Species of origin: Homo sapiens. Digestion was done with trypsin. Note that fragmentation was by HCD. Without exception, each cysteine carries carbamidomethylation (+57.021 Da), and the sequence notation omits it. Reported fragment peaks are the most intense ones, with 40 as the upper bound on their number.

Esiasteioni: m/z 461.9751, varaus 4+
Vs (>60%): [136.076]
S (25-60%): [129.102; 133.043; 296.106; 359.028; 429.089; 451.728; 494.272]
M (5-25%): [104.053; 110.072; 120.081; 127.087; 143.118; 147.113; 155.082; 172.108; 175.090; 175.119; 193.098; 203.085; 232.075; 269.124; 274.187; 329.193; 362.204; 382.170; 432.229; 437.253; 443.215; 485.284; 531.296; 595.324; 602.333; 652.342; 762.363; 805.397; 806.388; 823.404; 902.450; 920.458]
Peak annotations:
175.119	y1
274.187	y2
437.253	y3
494.272	y4
595.324	y5
652.342	y6
823.404	y8
920.458	y9
432.229	b4
531.296	b5
602.333	b6
762.363	b7
805.397	y8-H2O
902.450	y9-H2O
451.728	y9-H2O^2
127.087	int PG-CO
155.082	int PG
175.090	int AM-CO
203.085	int AM
232.075	int AC
269.124	int PGN
104.053	immonium M
133.043	immonium C(cam)
136.076	immonium Y
Rank 1: TKAMVACYPGNGTGYVR - 0.99
Chemical formula: C79H125N23O24S2 | Protein: Egl nine homolog 1 (EGLN1, Q9GZT9) | Protein positions: 296-312 | Species: Homo sapiens | Neutral mass: 1843.871 Da | Stretches of unproven order: T1-M4, G10-N11